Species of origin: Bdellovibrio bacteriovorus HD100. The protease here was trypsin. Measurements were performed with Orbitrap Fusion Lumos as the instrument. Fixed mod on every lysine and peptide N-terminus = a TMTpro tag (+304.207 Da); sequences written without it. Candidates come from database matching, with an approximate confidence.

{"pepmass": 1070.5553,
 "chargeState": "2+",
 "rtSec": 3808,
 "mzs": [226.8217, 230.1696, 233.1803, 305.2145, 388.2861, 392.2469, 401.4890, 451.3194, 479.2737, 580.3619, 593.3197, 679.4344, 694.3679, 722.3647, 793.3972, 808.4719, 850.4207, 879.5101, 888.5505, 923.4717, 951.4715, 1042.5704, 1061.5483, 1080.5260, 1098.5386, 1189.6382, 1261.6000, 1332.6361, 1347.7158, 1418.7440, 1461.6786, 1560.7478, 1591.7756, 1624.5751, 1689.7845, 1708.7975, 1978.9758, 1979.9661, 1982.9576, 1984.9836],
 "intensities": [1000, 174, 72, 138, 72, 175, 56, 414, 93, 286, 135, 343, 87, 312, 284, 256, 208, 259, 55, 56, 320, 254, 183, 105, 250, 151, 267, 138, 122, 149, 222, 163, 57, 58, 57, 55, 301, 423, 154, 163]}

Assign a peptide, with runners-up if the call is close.
SSNEAGTFYAEVEK
Match probability: 0.99

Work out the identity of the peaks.
451.3194 y1; 580.3619 y2; 679.4344 y3; 808.4719 y4; 879.5101 y5; 1042.5704 y6; 1189.6382 y7; 1347.7158 y9; 1418.7440 y10; 392.2469 b1; 479.2737 b2; 593.3197 b3; 722.3647 b4; 793.3972 b5; 850.4207 b6; 951.4715 b7; 1098.5386 b8; 1261.6000 b9; 1332.6361 b10; 1461.6786 b11; 1560.7478 b12; 1689.7845 b13; 1080.5260 b8-H2O; 694.3679 a4; 923.4717 a7; 1061.5483 parent-H2O++; 305.2145 tag ion